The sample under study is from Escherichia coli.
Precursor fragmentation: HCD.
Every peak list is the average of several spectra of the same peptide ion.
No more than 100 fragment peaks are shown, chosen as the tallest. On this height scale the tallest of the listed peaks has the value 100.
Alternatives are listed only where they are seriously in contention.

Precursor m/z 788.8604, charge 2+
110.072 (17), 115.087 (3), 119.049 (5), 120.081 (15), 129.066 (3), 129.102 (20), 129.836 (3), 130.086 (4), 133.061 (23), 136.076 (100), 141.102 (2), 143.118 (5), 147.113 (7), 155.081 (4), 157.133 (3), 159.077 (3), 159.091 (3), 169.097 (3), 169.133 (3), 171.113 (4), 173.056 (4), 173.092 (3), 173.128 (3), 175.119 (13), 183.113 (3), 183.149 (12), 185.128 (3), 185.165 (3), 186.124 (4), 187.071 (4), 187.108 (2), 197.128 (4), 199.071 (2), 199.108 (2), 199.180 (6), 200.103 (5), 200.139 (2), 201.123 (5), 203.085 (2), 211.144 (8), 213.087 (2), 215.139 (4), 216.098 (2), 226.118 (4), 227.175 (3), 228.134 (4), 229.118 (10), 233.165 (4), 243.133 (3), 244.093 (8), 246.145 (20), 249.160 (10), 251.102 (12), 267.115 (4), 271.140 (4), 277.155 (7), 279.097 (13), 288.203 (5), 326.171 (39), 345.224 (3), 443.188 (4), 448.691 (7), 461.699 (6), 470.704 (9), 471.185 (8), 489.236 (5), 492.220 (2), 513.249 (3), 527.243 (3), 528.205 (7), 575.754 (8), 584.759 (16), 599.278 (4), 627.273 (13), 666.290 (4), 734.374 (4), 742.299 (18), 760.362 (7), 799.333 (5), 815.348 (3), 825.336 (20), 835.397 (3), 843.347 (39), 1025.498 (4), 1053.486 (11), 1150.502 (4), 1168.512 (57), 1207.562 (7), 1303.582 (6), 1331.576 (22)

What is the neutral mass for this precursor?
It is 1575.706 Da, since (m/z − 1.00728) × 2 gives that value.

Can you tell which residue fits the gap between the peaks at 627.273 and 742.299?
The residue mass of aspartate (D) is 115.027, which matches the gap of 115.026.

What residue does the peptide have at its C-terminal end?
N, that is, asparagine.

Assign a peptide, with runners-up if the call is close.
MAMHGVDTPIDYLN
Confidence: very strong

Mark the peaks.
110.072 (immonium H), 133.061 (y1), 136.076 (immonium Y), 171.113 (int TP-CO), 183.149 (int PI-CO), 199.108 (int TP), 203.085 (b2), 211.144 (int PI), 228.134 (y2-H2O), 229.118 (y2-NH3), 246.145 (y2), 249.160 (int YL-CO), 251.102 (int DY-CO), 277.155 (int YL), 279.097 (int DY), 326.171 (int PID), 443.188 (a4), 461.699 (b9-H2O^2+), 470.704 (b9^2+), 471.185 (b4), 489.236 (int PIDY), 527.243 (b10^2+), 528.205 (b5), 575.754 (b11-H2O^2+), 584.759 (b11^2+), 599.278 (a6), 627.273 (b6), 666.290 (b12^2+), 734.374 (y6), 742.299 (b7), 815.348 (a8), 825.336 (b8-H2O), 843.347 (b8), 1025.498 (a10), 1053.486 (b10), 1150.502 (b11-H2O), 1168.512 (b11), 1303.582 (a12), 1331.576 (b12)

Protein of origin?
3-oxoacyl-[acyl-carrier-protein] synthase 1 (fabB, P0A953), residues 283 to 296.

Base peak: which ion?
m/z 136.076 = immonium Y; the immonium ion of tyrosine.

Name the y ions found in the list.
y1, y2 and y6.